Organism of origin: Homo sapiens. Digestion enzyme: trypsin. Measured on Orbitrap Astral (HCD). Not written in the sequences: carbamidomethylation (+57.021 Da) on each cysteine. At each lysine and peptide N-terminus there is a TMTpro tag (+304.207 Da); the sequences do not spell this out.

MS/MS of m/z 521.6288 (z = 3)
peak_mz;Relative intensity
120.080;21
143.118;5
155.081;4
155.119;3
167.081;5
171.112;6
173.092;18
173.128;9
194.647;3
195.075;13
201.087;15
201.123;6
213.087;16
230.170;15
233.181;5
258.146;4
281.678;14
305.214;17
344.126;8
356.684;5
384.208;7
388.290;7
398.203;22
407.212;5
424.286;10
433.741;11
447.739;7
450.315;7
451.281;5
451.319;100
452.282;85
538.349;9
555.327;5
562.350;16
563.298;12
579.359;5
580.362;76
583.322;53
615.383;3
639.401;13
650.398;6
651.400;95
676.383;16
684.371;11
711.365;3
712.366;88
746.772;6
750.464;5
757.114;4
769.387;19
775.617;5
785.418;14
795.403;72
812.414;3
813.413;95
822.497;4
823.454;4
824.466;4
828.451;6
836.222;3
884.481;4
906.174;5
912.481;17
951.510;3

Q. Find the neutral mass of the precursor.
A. Mass (neutral) 1561.865 Da, computed as (m/z − 1.00728) × 3.

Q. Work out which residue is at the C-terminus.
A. Residue: lysine (K).

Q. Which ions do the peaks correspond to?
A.
* 451.319 = y1
* 580.362 = y2
* 651.400 = y3
* 750.464 = y4
* 452.282 = b1
* 583.322 = b2
* 712.366 = b3
* 813.413 = b4
* 912.481 = b5
* 562.350 = y2-H2O
* 281.678 = y2-H2O^2+
* 795.403 = b4-H2O
* 424.286 = a1
* 555.327 = a2
* 684.371 = a3
* 785.418 = a4
* 884.481 = a5
* 143.118 = internal VA-CO
* 171.112 = internal VA
* 173.092 = internal AE-CO
* 173.128 = internal TV-CO
* 201.087 = internal AE
* 201.123 = internal TV
* 120.080 = F immonium
* 305.214 = whole tag

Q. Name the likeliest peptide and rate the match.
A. FMETVAEK
Est. probability: 99%
Competing matches: -

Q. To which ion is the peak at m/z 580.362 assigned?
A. m/z 580.362 = y2; the last 2 residues (EK), charge 1+.